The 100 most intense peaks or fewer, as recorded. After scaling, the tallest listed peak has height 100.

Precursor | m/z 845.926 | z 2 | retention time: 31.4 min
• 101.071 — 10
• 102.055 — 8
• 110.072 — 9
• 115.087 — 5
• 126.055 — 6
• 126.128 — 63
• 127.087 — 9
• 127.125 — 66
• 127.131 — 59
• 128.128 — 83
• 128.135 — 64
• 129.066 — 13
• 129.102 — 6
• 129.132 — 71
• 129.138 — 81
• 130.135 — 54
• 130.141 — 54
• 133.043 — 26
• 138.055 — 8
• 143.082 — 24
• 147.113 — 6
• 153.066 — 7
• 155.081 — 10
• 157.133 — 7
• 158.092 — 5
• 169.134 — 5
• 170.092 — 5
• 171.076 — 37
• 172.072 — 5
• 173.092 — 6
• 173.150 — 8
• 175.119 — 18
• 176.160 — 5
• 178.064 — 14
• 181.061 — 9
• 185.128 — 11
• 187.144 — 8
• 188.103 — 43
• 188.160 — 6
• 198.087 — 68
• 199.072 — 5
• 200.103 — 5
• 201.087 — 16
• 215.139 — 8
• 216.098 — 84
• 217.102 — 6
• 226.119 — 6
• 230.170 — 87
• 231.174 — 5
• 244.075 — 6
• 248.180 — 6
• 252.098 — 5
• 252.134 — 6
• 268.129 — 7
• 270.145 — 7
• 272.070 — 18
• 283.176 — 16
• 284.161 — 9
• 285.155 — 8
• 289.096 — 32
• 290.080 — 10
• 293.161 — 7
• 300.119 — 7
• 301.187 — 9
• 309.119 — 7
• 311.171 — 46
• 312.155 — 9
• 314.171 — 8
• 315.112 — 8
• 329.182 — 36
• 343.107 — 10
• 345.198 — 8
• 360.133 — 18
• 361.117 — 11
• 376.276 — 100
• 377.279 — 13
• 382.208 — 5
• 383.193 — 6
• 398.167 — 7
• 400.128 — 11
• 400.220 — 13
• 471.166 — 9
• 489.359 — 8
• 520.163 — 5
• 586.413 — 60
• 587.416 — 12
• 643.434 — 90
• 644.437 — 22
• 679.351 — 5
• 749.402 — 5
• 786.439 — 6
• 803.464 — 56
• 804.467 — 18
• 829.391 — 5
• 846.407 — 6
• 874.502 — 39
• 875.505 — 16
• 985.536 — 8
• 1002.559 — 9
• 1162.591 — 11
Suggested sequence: NTIAEC[Carbamidomethyl]QAC[Carbamidomethyl]GPLK[TMT6plex] (prob. 99%)
PTMs: carbamidomethylation on C6, carbamidomethylation on C9 and a TMT 6/10/11-plex tag on K13; Formula: C67[13C]4H120N19[15N]O23S2; Calculated mass: 1689.8381 Da; Matched intensity: 83%; Bond coverage: 11 of 12; Taxon: Homo sapiens; Stretches of unproven order: N1-T2
Ions assigned: 376.276 (y1) | 643.434 (y4) | 230.170 (cleaved tag) | 216.098 (b2) | 128.128 (reporter ion) | 129.138 (reporter ion) | 129.132 (reporter ion) | 198.087 (b2-H2O) | 127.125 (reporter ion) | 128.135 (reporter ion) | 126.128 (reporter ion) | 586.413 (y3) | 127.131 (reporter ion) | 803.464 (y5) | 130.141 (reporter ion) | 130.135 (reporter ion) | 311.171 (b3-H2O) | 188.103 (a2) | 874.502 (y6) | 329.182 (b3) | 289.096 (internal-C[Carbamidomethyl]Q) | 133.043 (immonium C(cam)) | 644.437 (y4 M+1) | 272.070 (internal-EC[Carbamidomethyl]-H2O) | 360.133 (internal-C[Carbamidomethyl]QA) | 804.467 (y5 M+1) | 875.505 (y6 M+1) | 201.087 (internal-AE) | 377.279 (y1 M+1) | 400.220 (b4) | 587.416 (y3 M+1) | 1162.591 (y8) | 185.128 (internal-IA) | 361.117 (internal-AEC[Carbamidomethyl]) | 155.081 (internal-GP) | 343.107 (internal-AEC[Carbamidomethyl]-H2O) | 290.080 (internal-EC[Carbamidomethyl]) | 101.071 (immonium Q) | 301.187 (a3) | 312.155 (b3-NH3) | 127.087 (internal-GP-CO) | 1002.559 (y7) | 215.139 (internal-TI) | 489.359 (y2) | 315.112 (internal-C[Carbamidomethyl]GP) | 102.055 (immonium E) | 187.144 (internal-TI-CO) | 314.171 (internal-IAE) | 985.536 (y7-NH3) | 157.133 (internal-IA-CO) | 786.439 (y5-NH3) | 173.092 (internal-AE-CO) | 217.102 (b2 M+1) | 383.193 (b4-NH3) | 199.072 (b2-NH3) | 382.208 (b4-H2O) | 200.103 (internal-QA) | 520.163 (internal-C[Carbamidomethyl]QAC[Carbamidomethyl]) | 231.174 (cleaved tag M+1)

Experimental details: The sample originates from Homo sapiens. Recorded for this sample: run type: fraction series; material: corneal stroma tissue (surgical lenticule); clinical group: myopia; tmt channels: low myopia (3 pools) and high myopia (3 pools); fraction: fraction 2. The digest was prepared with trypsin. Instrument and fragmentation method: Q Exactive, HCD.